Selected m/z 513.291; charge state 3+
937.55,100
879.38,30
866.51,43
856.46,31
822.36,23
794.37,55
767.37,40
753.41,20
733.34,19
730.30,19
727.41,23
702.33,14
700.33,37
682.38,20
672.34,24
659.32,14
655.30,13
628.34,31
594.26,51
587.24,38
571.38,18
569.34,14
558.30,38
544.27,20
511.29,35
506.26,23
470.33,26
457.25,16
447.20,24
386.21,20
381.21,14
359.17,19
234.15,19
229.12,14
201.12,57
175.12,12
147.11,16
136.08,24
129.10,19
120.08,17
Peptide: DLTASIAGTHTPILK (firm, 99%)
Mods: none | Molecular formula: C68H116N18O22 | Species: Chlamydomonas reinhardtii
Peak annotations: [(129.10, "y1-H2O"), (147.11, "y1"), (201.12, "a2"), (229.12, "b2"), (470.33, "y4"), (569.34, "y11 2+"), (571.38, "y5"), (866.51, "y8"), (937.55, "y9")]

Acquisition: In terms of species, the sample is from Chlamydomonas reinhardtii. Conditions of this sample: material: cells, membrane-enriched pellet; treatment: control (UV-B blocked); time: 16 h; medium: High Salt Medium. The peptides result from digestion with trypsin. The instrument used was Q Exactive HF.